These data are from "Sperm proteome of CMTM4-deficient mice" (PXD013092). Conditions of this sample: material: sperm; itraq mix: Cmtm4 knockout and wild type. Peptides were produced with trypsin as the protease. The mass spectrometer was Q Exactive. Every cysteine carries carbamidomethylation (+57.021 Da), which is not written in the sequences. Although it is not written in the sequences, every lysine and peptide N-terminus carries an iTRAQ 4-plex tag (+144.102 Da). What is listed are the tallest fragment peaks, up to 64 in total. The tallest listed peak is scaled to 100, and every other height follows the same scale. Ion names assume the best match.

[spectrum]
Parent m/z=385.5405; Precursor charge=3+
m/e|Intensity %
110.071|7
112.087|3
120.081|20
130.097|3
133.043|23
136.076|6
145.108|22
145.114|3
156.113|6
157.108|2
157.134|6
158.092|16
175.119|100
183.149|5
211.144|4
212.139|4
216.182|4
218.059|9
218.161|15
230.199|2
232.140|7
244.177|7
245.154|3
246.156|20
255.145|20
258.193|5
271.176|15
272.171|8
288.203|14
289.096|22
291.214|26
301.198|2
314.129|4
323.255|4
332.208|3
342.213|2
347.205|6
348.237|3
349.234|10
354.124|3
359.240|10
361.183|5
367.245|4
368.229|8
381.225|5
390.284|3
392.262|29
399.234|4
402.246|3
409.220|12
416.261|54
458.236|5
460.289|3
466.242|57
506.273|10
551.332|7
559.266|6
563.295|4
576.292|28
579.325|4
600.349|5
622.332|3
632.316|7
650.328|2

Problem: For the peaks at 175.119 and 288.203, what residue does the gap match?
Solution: The residue matching the gap of 113.084 is leucine or isoleucine (L/I), residue mass 113.084.

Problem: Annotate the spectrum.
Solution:
* 112.087 = R-NH3 immonium
* 133.043 = C(cam) immonium
* 136.076 = Y immonium
* 145.108 = cleaved tag
* 157.108 = y_1-H2O
* 158.092 = y_1-NH3
* 175.119 = y_1
* 218.059 = int. CG
* 218.161 = a_1
* 246.156 = b_1
* 271.176 = y_2-NH3
* 288.203 = y_2
* 289.096 = int. CGA
* 342.213 = y_3-NH3
* 359.240 = y_3
* 381.225 = a_2
* 399.234 = y_4-NH3
* 409.220 = b_2
* 416.261 = y_4
* 466.242 = b_3
* 551.332 = a_4
* 559.266 = y_5-NH3
* 576.292 = y_5
* 579.325 = b_4

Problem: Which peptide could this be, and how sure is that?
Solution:
1. TYGICGAIR | 99%

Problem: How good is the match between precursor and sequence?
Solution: Theoretical m/z = 385.5418, thus error = -3.4 ppm.

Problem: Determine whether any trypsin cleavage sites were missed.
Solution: No missed cleavages.